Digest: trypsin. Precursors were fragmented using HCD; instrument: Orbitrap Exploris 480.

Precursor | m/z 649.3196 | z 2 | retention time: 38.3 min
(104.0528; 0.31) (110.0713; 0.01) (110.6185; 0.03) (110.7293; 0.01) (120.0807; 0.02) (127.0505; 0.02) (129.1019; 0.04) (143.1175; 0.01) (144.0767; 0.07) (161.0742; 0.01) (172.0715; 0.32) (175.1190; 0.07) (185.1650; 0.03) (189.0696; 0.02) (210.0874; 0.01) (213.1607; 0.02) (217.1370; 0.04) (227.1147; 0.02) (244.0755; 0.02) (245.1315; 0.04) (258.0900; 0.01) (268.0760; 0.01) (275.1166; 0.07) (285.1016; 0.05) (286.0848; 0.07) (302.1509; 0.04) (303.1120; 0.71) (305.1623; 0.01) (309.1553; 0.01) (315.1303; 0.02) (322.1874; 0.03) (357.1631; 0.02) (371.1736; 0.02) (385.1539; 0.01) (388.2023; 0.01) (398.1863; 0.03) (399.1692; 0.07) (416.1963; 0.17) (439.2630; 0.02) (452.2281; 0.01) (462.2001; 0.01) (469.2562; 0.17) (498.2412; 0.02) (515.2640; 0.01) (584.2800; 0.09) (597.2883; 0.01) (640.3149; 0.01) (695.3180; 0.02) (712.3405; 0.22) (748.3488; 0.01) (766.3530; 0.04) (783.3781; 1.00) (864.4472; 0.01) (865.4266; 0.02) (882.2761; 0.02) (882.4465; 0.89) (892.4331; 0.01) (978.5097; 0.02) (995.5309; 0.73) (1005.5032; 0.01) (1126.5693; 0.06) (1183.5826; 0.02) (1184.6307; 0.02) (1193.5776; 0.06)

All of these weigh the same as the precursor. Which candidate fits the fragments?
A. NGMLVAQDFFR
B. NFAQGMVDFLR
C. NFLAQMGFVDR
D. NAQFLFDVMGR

The answer is A. Counting the matched b and y ions gives 14 for A, 3 for B, 2 for C and 2 for D.

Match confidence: 99%
Annotation:
y6: 783.3781
y7: 882.4465
y8: 995.5309
b3: 303.1120
b2: 172.0715
Imm-M: 104.0528
y5: 712.3405
b4: 416.1963
y3: 469.2562
y4: 584.2800
b3-17: 286.0848
a2: 144.0767
a3: 275.1166
y1: 175.1190
b4-17: 399.1692
y9: 1126.5693
b3-18: 285.1016
internal ML-28: 217.1370
internal ML: 245.1315
internal GML: 302.1509
y6-17: 766.3530
internal LV-28: 185.1650
y2: 322.1874
b4-18: 398.1863
y10: 1183.5826
y7-17: 865.4266
y5-17: 695.3180
internal LV: 213.1607
b5-17: 498.2412
internal GM: 189.0696
Imm-F: 120.0807
y8-17: 978.5097
internal AQD: 315.1303
b5: 515.2640
y3-17: 452.2281
y2-17: 305.1623
a4: 388.2023
precursor-18(2+): 640.3149
internal GM-28: 161.0742
internal AQDF: 462.2001